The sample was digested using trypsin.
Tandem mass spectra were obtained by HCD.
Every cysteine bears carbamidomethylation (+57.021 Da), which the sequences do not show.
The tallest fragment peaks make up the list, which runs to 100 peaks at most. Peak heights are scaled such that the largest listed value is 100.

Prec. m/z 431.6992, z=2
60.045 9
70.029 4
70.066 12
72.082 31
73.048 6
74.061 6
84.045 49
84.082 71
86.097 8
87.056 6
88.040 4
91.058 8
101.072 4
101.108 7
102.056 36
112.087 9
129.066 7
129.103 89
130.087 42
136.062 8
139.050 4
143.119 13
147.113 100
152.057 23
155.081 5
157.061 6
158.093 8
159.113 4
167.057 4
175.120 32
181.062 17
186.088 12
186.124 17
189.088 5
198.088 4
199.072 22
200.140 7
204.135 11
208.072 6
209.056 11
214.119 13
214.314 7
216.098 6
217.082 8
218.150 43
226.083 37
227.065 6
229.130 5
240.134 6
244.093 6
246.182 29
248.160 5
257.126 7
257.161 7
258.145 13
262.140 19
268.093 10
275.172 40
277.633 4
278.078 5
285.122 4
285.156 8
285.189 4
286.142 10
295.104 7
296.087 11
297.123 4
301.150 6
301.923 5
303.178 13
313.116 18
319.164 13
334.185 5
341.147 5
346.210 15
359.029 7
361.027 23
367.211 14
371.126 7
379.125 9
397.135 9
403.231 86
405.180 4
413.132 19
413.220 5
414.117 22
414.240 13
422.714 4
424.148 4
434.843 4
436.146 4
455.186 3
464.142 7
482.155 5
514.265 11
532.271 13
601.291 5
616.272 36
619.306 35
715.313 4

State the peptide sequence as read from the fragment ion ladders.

The neutral mass calculated from the precursor m/z 431.6992 and charge 2+ is 861.384 Da.

y ions in order from the C-terminus, measured from water plus a proton (19.018):
y1 147.113: +128.095 = K
y2 218.150: +71.037 = A
y3 275.172: +57.022 = G
y4 346.210: +71.038 = A
y5 403.231: +57.021 = G
y6 532.271: +129.040 = E
y7 619.306: +87.035 = S
The whole peptide (MH+) lies 243.09 above the last y ion, matching a gap consistent with D + Q, or E + N, or G + W

Reading, N- to C-terminus: [243.09 Da]SEGAGAK (unresolved stretches are given as masses).

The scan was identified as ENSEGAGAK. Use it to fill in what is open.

Gap 243.09 -> EN (243.086)
Calculated mass 861.383 Da; observed 861.384 Da.

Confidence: 99%
Marked peaks: y1 147.113, y2 218.150, y3 275.172, y4 346.210, y5 403.231, y6 532.271, y7 619.306, b2 244.093, y1-18 129.103, y1-17 130.087, y2-18 200.140, y3-18 257.161, y3-17 258.145, y6-18 514.265, y7-18 601.291, y7-18^2 301.150, b2-18 226.083, b2-17 227.065, b3-18 313.116, a1 102.056, a2 216.098, int(GAG) 186.088, int(GAGA) 257.126, imm(S) 60.045, imm(E-18) 84.045, imm(K-17) 84.082, imm(N) 87.056, imm(K) 101.108